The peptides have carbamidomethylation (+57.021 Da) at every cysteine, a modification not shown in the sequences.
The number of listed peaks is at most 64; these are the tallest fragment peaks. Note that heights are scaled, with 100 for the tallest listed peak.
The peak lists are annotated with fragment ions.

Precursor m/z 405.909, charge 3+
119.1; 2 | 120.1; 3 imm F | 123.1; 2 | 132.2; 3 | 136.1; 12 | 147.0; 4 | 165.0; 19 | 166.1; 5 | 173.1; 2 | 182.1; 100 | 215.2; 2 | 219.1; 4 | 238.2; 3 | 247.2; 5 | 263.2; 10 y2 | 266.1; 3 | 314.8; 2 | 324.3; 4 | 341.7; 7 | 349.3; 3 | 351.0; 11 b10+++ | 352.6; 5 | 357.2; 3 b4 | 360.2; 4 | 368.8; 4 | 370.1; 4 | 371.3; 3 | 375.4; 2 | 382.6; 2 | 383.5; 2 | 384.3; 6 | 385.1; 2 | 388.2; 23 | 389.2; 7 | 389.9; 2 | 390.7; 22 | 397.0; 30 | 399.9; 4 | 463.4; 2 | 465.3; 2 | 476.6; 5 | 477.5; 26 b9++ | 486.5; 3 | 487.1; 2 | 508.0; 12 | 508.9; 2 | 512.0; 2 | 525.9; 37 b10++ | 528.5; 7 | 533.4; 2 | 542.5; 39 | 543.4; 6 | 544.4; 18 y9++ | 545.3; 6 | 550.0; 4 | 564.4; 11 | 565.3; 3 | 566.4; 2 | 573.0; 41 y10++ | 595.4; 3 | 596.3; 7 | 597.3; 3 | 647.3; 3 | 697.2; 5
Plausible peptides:
#1 AGDLQKKLVPF (firm)
Mods: none | Calculated mass: 1214.7023 Da | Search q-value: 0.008 | From protein: Apolipoprotein A-IV (APOA4, P06727) | Precursor neutral mass: 1214.705 Da | Order not shown by the fragments: D3-L4, Q5-V9

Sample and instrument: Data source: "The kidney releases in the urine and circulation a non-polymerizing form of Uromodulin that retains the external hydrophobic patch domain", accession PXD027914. Organism of origin: Homo sapiens. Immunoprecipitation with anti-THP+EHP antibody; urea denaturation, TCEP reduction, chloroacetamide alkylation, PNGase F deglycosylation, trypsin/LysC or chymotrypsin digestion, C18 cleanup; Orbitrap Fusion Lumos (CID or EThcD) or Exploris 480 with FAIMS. Conditions of this sample: method: Orbitrap Fusion Lumos, chymotrypsin digest, CID. The protease used was chymotrypsin. Dissociation method: CID. MS2 resolution: low (0.5 m/z tolerance).